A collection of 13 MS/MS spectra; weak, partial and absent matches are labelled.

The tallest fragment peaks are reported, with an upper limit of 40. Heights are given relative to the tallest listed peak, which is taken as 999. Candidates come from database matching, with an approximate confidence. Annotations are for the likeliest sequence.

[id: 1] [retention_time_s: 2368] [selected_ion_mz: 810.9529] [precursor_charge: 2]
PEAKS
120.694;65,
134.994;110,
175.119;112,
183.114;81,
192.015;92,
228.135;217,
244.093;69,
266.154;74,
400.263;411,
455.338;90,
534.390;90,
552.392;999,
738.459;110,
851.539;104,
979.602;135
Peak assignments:
y4: 455.338
y5 +P: 552.392
y7 +GE: 738.459
y8 +L: 851.539
y9 +Q: 979.602
b2 +LN: 228.135
int(NE): 244.093
int(PPAK[+6.0201]): 400.263
Likeliest peptide: LNEDGLQLGEPPAK[+6.0201]K[+6.0201] [probable]
PTMs: a heavy SILAC label on K14 and a heavy SILAC label on K15; Share of listed intensity explained: 77%; Cleavages seen: 6 of 14; Protein's organism: Mus musculus; Observed mass: 1619.891 Da

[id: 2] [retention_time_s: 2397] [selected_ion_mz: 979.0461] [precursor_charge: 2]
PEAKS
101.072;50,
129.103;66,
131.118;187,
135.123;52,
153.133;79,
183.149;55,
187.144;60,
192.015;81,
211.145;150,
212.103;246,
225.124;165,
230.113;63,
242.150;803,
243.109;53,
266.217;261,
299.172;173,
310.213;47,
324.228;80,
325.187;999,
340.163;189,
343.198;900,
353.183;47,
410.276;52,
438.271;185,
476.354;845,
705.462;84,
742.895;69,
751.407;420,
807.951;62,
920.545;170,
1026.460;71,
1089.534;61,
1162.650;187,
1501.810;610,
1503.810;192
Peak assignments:
y1 +K[+6.0201]: 153.133
y2 +L: 266.217
y4 +PL: 476.354
y6 +TQ: 705.462
y8 +SQ: 920.545
y10 +NQ: 1162.650
y13 +PNQ: 1501.810
y13(2+): 751.407
y14(2+) +L: 807.951
b2 +IQ: 242.150
b3 +T: 343.198
y1-H2O: 135.123
y13-NH3(2+): 742.895
b2-NH3: 225.124
b3-H2O: 325.187
b4-H2O: 438.271
int(LP-CO): 183.149
int(LP): 211.145
int(PN): 212.103
int(QT): 230.113
int(NQ): 243.109
int(PLL): 324.228
int(PNQ): 340.163
imm. Q: 101.072
Likeliest peptide: IQTLPNQNQSQTQPLLK[+6.0201] [secure]
PTMs: a heavy SILAC label on K17; Share of listed intensity explained: 87%; Cleavages seen: 9 of 16; Protein's organism: Mus musculus; Observed mass: 1956.078 Da

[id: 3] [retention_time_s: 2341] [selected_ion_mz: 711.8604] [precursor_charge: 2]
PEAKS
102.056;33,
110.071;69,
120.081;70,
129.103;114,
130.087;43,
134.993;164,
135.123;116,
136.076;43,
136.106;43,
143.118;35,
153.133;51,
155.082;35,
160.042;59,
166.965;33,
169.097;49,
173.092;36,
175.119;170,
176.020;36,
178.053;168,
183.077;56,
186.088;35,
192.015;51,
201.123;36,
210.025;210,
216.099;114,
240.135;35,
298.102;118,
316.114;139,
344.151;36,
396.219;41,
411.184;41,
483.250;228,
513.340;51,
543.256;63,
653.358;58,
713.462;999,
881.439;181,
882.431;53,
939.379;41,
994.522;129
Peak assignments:
y1 +K[+6.0201]: 153.133
y3 +NE: 396.219
y4 +S: 483.250
y6 +AV: 653.358
y8 +NN: 881.439
y9 +L: 994.522
b3 +EAD: 316.114
y1-H2O: 135.123
y1-NH3: 136.106
b2-H2O: 183.077
b3-H2O: 298.102
b4-H2O: 411.184
a1: 102.056
a2: 173.092
Likeliest peptide: EADLLNNAVSNEK[+6.0201] [secure]
PTMs: a heavy SILAC label on K13; Share of listed intensity explained: 31%; Cleavages seen: 7 of 12; Protein's organism: Mus musculus; Observed mass: 1421.706 Da

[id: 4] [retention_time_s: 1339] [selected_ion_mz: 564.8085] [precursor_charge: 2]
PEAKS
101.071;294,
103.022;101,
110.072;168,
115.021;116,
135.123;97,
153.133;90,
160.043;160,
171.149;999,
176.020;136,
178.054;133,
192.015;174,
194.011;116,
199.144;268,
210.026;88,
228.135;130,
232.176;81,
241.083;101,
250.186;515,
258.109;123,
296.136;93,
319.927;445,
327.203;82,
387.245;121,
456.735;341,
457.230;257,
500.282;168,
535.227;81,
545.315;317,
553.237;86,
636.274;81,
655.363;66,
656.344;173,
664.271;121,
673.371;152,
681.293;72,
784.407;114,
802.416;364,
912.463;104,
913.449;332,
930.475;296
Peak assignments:
y1 +K[+6.0201]: 153.133
y2 +P: 250.186
y3 +H: 387.245
y5 +GT: 545.315
y6 +Q: 673.371
y7 +E: 802.416
y8 +Q: 930.475
b2 +VV: 199.144
b3 +Q: 327.203
y1-H2O: 135.123
y2-H2O: 232.176
y6-H2O: 655.363
y6-NH3: 656.344
y7-H2O: 784.407
y8-H2O: 912.463
y8-NH3: 913.449
y8-H2O(2+): 456.735
y8-NH3(2+): 457.230
a2: 171.149
int(VQ): 228.135
int(QE): 258.109
int(GTH): 296.136
imm. Q: 101.071
imm. H: 110.072
Likeliest peptide: VVQEQGTHPK[+6.0201] [secure]
PTMs: a heavy SILAC label on K10; Share of listed intensity explained: 72%; Cleavages seen: 7 of 9; Protein's organism: Mus musculus; Observed mass: 1127.602 Da

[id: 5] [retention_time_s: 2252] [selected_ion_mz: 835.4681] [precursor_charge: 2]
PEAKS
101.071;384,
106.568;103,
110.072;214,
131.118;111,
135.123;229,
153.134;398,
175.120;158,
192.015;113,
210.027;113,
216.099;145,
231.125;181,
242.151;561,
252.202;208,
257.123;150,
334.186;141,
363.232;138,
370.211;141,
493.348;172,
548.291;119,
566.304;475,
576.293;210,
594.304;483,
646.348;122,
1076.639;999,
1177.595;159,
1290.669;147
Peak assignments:
y1 +K[+6.0201]: 153.134
y2 +V: 252.202
y4 +IQ: 493.348
y10: 1076.639
b2 +LQ: 242.151
b3 +Q: 370.211
b5 +SH: 594.304
b11: 1177.595
b12 +I: 1290.669
y1-H2O: 135.123
y3-NH3: 363.232
b5-H2O: 576.293
a5: 566.304
int(QS): 216.099
int(QQ): 257.123
imm. Q: 101.071
imm. H: 110.072
Likeliest peptide: LQQSHPLSASQIQVK[+6.0201] [secure]
PTMs: a heavy SILAC label on K15; Share of listed intensity explained: 82%; Cleavages seen: 7 of 14; Protein's organism: Mus musculus; Observed mass: 1668.922 Da

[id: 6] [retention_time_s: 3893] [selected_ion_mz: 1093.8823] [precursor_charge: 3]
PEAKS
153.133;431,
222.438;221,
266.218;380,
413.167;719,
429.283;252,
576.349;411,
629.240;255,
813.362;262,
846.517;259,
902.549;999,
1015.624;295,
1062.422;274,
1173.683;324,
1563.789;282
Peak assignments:
y1 +K[+6.0201]: 153.133
y2 +L: 266.218
y3 +Y: 429.283
y4 +F: 576.349
y8: 902.549
y9 +L: 1015.624
y11 +SA: 1173.683
b11-H2O: 1062.422
int(PGEE): 413.167
int(PGEESE): 629.240
Likeliest peptide: GM[+15.9949]TSESDSVGLTPGEESELALSALGGIVFYLK[+6.0201] [uncertain]
Observed mass: 3278.625 Da

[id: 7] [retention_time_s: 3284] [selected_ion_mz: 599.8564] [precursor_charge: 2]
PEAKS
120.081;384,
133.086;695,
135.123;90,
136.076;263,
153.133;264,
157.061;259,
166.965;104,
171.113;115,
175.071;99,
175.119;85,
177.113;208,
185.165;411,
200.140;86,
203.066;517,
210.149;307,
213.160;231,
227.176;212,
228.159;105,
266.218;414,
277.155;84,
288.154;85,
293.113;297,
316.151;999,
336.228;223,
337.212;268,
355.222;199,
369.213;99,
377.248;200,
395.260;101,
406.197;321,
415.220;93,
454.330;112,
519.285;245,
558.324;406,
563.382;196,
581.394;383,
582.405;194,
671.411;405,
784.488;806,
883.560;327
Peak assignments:
y1 +K[+6.0201]: 153.133
y2 +L: 266.218
y3 +E: 395.260
y4 +Y: 558.324
y5 +L: 671.411
y6 +L: 784.488
y7 +V: 883.560
b2 +SD: 203.066
b3 +L: 316.151
b4 +V: 415.220
y1-H2O: 135.123
y3-H2O: 377.248
a2: 175.071
a3: 288.154
int(LV-CO): 185.165
int(LV): 213.160
int(LL): 227.176
int(LY): 277.155
int(YE): 293.113
int(LYE): 406.197
int(LLYE): 519.285
imm. Y: 136.076
Likeliest peptide: SDLVLLYELK[+6.0201] [secure]
PTMs: a heavy SILAC label on K10; Share of listed intensity explained: 63%; Cleavages seen: 8 of 9; Protein's organism: Mus musculus; Observed mass: 1197.698 Da

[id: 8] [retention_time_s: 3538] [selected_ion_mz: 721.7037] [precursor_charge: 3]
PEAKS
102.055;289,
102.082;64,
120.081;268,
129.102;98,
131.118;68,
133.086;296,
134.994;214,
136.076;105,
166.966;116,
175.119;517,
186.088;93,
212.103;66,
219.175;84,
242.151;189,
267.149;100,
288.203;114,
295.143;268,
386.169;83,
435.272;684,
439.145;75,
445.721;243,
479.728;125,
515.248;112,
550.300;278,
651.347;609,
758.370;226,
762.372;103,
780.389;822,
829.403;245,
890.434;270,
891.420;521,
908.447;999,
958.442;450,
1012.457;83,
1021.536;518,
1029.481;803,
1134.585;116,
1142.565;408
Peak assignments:
y1 +R: 175.119
y2 +L: 288.203
y3 +F: 435.272
y4 +D: 550.300
y5 +T: 651.347
y6 +E: 780.389
y7 +Q: 908.447
y8 +I: 1021.536
b7: 758.370
b8 +A: 829.403
b9 +E: 958.442
b9(2+): 479.728
b10 +A: 1029.481
b10(2+): 515.248
b11 +L: 1142.565
y6-H2O: 762.372
y7-H2O: 890.434
y7-NH3: 891.420
y7-H2O(2+): 445.721
b10-NH3: 1012.457
int(AN): 186.088
int(IQ): 242.151
int(EANA): 386.169
imm. E: 102.055
imm. F: 120.081
Likeliest peptide: KSDLEANAEALIQETDFLR [favoured]
Observed mass: 2162.089 Da

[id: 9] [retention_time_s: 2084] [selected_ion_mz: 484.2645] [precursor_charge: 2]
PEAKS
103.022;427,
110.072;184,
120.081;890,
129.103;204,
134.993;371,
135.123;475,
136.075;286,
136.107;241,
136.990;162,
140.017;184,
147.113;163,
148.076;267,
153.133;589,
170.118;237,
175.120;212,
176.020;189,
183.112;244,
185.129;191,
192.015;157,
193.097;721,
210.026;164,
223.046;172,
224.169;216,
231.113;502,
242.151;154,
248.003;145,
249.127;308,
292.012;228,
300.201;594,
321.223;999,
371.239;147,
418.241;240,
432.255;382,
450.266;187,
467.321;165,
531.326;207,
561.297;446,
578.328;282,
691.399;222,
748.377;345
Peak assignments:
y1 +K[+6.0201]: 153.133
y2 +A: 224.169
y3 +P: 321.223
y4 +E: 450.266
y5 +Q: 578.328
y6 +I: 691.399
y1-H2O: 135.123
y1-NH3: 136.107
y4-H2O: 432.255
y5-NH3: 561.297
a2: 249.127
imm. F: 120.081
Likeliest peptide: EFIQEPAK[+6.0201] [secure]
PTMs: a heavy SILAC label on K8; Share of listed intensity explained: 42%; Cleavages seen: 6 of 7; Protein's organism: Mus musculus; Observed mass: 966.514 Da

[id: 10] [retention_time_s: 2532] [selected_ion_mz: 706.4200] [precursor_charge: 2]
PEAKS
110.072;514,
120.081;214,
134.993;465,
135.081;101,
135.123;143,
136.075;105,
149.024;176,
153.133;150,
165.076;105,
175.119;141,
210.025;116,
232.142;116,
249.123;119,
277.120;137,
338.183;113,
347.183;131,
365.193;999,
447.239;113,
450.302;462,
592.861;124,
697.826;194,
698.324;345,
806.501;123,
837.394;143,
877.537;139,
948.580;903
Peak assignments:
y1 +K[+6.0201]: 153.133
y4 +PSL: 450.302
y8: 806.501
y9 +A: 877.537
y10 +A: 948.580
y12(2+) +HV: 592.861
b3 +LNH: 365.193
y1-H2O: 135.123
b3-H2O: 347.183
b4-NH3: 447.239
imm. H: 110.072
Likeliest peptide: LNHVAAGLVSPSLK[+6.0201] [secure]
PTMs: a heavy SILAC label on K14; Share of listed intensity explained: 59%; Cleavages seen: 7 of 13; Protein's organism: Mus musculus; Observed mass: 1410.825 Da

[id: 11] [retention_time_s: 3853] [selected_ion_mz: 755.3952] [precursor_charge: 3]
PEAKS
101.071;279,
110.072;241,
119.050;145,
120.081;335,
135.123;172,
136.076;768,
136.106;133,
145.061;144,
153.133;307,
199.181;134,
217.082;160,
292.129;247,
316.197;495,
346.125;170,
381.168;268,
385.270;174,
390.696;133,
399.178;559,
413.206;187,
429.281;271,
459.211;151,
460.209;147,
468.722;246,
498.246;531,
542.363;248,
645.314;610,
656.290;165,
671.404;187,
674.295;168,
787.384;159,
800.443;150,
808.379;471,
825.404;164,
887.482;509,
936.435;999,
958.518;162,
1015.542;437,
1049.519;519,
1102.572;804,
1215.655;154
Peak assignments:
y1 +K[+6.0201]: 153.133
y2 +Y: 316.197
y3 +L: 429.281
y4 +L: 542.363
y5 +E: 671.404
y6 +E: 800.443
y7 +S: 887.482
y8 +A: 958.518
y9 +G: 1015.542
y10 +S: 1102.572
y11 +L: 1215.655
b3 +NFH: 399.178
b4 +V: 498.246
b5 +F: 645.314
b6 +Y: 808.379
b7 +Q: 936.435
b7(2+): 468.722
b8 +L: 1049.519
y1-H2O: 135.123
y1-NH3: 136.106
b3-H2O: 381.168
b7-NH3(2+): 460.209
int(SG): 145.061
int(SE): 217.082
int(YQ): 292.129
int(SEE): 346.125
int(SEEL): 459.211
imm. Q: 101.071
imm. H: 110.072
imm. F: 120.081
imm. Y: 136.076
Likeliest peptide: NFHVFYQLLSGASEELLYK[+6.0201] [secure]
PTMs: a heavy SILAC label on K19; Share of listed intensity explained: 88%; Cleavages seen: 16 of 18; Protein's organism: Mus musculus; Observed mass: 2263.164 Da

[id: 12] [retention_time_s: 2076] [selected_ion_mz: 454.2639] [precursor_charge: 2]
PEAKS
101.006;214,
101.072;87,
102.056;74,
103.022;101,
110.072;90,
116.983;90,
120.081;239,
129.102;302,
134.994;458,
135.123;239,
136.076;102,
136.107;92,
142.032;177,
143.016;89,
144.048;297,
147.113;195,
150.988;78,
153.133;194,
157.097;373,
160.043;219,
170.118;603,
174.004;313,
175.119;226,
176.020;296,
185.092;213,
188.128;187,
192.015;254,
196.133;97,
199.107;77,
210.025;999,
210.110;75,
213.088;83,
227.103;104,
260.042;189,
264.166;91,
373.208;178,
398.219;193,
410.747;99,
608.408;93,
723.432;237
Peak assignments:
y1 +K[+6.0201]: 153.133
y5: 608.408
y6 +D: 723.432
y7(2+) +P: 410.747
b2 +SP: 185.092
y1-H2O: 135.123
y1-NH3: 136.107
y2-NH3: 264.166
a2: 157.097
imm. Q: 101.072
Likeliest peptide: SPDTILQK[+6.0201] [secure]
PTMs: a heavy SILAC label on K8; Share of listed intensity explained: 21%; Cleavages seen: 4 of 7; Protein's organism: Mus musculus; Observed mass: 906.513 Da

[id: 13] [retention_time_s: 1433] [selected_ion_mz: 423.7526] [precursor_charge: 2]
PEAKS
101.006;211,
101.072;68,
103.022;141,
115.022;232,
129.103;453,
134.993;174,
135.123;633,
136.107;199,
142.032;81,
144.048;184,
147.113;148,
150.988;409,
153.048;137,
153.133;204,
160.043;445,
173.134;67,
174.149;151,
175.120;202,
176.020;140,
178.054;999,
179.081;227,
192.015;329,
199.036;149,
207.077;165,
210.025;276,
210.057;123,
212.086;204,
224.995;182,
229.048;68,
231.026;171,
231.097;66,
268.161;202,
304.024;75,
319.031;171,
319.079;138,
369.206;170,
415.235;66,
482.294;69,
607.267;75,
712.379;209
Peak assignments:
y1 +K[+6.0201]: 153.133
y2 +D: 268.161
y3 +T: 369.206
y4 +I: 482.294
y6 +TE: 712.379
y1-H2O: 135.123
y1-NH3: 136.107
parent-NH3(2+): 415.235
Likeliest peptide: K[+6.0201]TEITDK[+6.0201] [probable]
PTMs: a heavy SILAC label on K1 and a heavy SILAC label on K7; Share of listed intensity explained: 21%; Cleavages seen: 5 of 6; Protein's organism: Mus musculus; Observed mass: 845.491 Da

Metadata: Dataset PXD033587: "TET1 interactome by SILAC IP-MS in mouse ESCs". Sample from Mus musculus. Conditions of this sample: material: embryonic stem cells; silac mix: Tet1 FLAG IP (light) vs empty vector IP (heavy). Proteins were digested with trypsin. Peptides were fragmented with HCD and the spectra were recorded on LTQ Orbitrap Velos.